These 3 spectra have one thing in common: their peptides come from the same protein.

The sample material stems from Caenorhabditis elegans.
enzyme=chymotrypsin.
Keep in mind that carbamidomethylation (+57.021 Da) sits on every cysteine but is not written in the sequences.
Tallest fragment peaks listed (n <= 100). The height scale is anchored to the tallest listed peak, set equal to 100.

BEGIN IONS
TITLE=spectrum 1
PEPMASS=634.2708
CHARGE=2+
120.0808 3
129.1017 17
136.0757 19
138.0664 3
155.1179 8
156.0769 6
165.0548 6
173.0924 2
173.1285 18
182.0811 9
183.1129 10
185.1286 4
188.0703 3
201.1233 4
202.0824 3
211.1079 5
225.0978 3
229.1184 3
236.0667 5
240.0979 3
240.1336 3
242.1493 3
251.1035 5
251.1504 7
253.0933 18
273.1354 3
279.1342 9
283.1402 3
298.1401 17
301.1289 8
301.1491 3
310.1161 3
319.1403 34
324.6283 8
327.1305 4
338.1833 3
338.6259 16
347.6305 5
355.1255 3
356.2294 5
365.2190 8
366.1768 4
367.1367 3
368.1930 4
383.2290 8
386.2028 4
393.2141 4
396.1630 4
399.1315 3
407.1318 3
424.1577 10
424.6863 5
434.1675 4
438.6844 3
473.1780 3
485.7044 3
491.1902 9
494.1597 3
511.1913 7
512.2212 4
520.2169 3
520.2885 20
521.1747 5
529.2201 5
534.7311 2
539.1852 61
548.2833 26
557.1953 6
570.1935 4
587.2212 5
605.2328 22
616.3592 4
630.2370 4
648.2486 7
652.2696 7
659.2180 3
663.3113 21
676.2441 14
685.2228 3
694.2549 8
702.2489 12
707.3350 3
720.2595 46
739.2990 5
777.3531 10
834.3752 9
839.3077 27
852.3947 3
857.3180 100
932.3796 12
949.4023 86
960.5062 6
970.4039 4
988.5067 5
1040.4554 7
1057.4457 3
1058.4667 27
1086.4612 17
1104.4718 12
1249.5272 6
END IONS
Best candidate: (-17.03)-QVSIHDNGDHY, probability 99%
What each peak is:
136.0757,immonium Y
173.1285,SI-CO internal
182.0811,y1
183.1129,a2
201.1233,SI internal
211.1079,b2
225.0978,HD-CO internal
251.1504,IH internal
253.0933,HD internal
298.1401,b3
301.1289,y2-H2O
310.1161,GDH internal
319.1403,y2
338.1833,SIH internal
366.1768,IHD internal
367.1367,HDN internal
393.2141,b4-H2O
424.1577,HDNG internal
434.1675,y3
473.1780,y4-H2O
485.7044,y8^2
491.1902,y4
520.2169,y9-H2O^2
520.2885,a5
529.2201,y9^2
534.7311,b10-H2O^2
548.2833,b5
587.2212,y5-H2O
605.2328,y5
663.3113,b6
702.2489,y6-H2O
720.2595,y6
777.3531,b7
834.3752,b8
839.3077,y7-H2O
857.3180,y7
932.3796,b9-NH3
949.4023,b9
970.4039,y8
1058.4667,a10
1086.4612,b10

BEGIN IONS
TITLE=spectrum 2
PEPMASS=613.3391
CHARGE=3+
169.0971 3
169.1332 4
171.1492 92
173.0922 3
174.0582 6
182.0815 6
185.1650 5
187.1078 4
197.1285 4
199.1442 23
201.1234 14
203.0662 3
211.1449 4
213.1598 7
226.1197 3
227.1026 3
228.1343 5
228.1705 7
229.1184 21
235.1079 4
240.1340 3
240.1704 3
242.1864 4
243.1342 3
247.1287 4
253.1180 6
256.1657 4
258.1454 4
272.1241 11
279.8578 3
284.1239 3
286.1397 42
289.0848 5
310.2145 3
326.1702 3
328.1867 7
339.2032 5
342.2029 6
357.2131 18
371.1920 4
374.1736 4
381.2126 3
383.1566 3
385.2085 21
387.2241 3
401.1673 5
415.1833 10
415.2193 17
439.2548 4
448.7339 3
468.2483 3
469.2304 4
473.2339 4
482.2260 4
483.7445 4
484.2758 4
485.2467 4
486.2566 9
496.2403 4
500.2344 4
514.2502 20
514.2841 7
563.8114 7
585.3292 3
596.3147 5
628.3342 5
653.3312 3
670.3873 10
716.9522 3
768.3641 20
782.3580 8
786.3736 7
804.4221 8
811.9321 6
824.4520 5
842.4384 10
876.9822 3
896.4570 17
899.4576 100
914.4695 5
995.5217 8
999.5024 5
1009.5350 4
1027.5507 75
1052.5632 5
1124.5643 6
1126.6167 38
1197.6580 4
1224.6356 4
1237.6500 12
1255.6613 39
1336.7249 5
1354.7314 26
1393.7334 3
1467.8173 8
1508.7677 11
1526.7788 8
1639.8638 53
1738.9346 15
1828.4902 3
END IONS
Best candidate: VVGDIVEVKGGDRVPADL, probability 99%
What each peak is:
169.0971,PA internal
169.1332,VP-CO internal
171.1492,a2
185.1650,IV-CO internal
197.1285,VP internal
199.1442,b2
213.1598,IV internal
228.1705,a3
229.1184,y2-H2O
247.1287,y2
256.1657,b3
272.1241,VGD internal
284.1239,PAD internal
286.1397,GDI internal
328.1867,DIV internal
339.2032,EVK-H2O internal
342.2029,IVE internal
357.2131,EVK internal
371.1920,b4
385.2085,VGDI internal
415.2193,y4
484.2758,b5
514.2841,y5
563.8114,y11^2
628.3342,y12^2
670.3873,y6
842.4384,y8
899.4576,y9
1009.5350,y10-H2O
1027.5507,y10
1126.6167,y11
1237.6500,y12-H2O
1255.6613,y12
1336.7249,y13-H2O
1354.7314,y13
1467.8173,y14
1639.8638,y16
1738.9346,y17

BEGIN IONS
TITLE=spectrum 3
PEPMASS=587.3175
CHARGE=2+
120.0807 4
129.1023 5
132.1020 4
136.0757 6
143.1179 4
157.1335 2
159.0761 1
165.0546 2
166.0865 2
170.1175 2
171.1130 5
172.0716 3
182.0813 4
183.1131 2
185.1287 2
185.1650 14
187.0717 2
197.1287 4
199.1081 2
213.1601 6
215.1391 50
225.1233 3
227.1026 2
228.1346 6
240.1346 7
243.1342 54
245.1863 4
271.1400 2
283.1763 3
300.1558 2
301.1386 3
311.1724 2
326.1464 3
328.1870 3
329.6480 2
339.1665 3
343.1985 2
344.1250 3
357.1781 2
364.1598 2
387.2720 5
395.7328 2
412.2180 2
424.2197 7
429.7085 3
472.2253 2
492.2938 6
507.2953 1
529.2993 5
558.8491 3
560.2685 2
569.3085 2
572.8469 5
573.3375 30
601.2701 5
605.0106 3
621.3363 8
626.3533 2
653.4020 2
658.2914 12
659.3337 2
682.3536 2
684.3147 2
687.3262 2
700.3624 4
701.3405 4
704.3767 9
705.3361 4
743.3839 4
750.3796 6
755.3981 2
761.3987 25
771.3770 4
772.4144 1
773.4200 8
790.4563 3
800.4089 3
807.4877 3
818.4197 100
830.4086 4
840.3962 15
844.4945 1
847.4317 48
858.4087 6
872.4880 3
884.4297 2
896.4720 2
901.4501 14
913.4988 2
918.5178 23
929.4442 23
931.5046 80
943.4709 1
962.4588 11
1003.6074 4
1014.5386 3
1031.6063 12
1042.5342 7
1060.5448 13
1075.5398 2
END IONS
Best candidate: LELGGMGERVL, probability 99%
What each peak is:
132.1020,y1
143.1179,LG-CO internal
159.0761,GE-CO internal
171.1130,LG internal
187.0717,GE internal
213.1601,y2-H2O
215.1391,a2
225.1233,b2-H2O
228.1346,LGG internal
243.1342,b2
300.1558,ELG internal
357.1781,ELGG internal
387.2720,y3
573.3375,y5
704.3767,y6
743.3839,y7-H2O
761.3987,y7
800.4089,y8-H2O
818.4197,y8
913.4988,y9-H2O
931.5046,y9
943.4709,b9
1014.5386,a10
1042.5342,b10
1060.5448,y10

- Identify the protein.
  Sodium/potassium-transporting ATPase subunit alpha (eat-6, Q27461).

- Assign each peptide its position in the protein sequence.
  VVGDIVEVKGGDRVPADL (164-181), QVSIHDNGDHY (466-476), LELGGMGERVL (516-526).

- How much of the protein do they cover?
  Residue count: 40 covered of 996 total (4%).